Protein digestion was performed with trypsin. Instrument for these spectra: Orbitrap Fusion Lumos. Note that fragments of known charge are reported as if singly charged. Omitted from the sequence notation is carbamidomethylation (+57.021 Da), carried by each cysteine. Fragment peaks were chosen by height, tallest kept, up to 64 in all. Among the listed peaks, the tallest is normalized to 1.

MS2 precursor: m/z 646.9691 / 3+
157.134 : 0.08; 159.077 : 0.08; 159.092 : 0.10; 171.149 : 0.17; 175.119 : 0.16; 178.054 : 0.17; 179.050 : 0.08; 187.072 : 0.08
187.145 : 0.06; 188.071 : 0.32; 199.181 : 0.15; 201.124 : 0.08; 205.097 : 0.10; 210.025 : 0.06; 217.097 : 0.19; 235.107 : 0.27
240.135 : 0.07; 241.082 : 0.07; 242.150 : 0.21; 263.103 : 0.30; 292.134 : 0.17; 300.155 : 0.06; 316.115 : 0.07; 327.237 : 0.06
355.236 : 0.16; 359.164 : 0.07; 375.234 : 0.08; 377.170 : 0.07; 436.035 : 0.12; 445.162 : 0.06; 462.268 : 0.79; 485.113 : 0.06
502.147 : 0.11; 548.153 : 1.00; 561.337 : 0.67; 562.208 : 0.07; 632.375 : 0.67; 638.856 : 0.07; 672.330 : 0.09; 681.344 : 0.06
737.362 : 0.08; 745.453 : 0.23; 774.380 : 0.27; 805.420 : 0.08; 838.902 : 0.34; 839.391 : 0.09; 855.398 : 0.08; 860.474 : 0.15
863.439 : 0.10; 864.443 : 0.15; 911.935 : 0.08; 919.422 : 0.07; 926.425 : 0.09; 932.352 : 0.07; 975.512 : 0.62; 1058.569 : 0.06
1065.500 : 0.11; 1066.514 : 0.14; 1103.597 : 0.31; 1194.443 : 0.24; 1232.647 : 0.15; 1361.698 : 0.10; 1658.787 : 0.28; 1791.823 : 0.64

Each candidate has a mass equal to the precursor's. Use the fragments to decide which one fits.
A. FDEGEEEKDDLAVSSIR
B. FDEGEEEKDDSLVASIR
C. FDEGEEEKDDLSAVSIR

Answer: A (FDEGEEEKDDLAVSSIR). A count of matched b and y ions gives 17 for A, 14 for B and 15 for C.

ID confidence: high
Matched peaks:
| m/z | ion |
|---|---|
| 159.077 | EG-28 internal |
| 175.119 | y1 |
| 187.072 | EG internal |
| 201.124 | SI internal |
| 235.107 | a2 |
| 263.103 | b2 |
| 300.155 | DLA internal |
| 316.115 | EGE internal |
| 375.234 | y3 |
| 462.268 | y4 |
| 561.337 | y5 |
| 632.375 | y6 |
| 681.344 | y12^2+ |
| 737.362 | y13-17^2+ |
| 745.453 | y7 |
| 774.380 | y14^2+ |
| 838.902 | y15^2+ |
| 860.474 | y8 |
| 975.512 | y9 |
| 1103.597 | y10 |
| 1194.443 | b10 |
| 1232.647 | y11 |
| 1361.698 | y12 |
| 1658.787 | y15-18 |
| 1791.823 | y16 |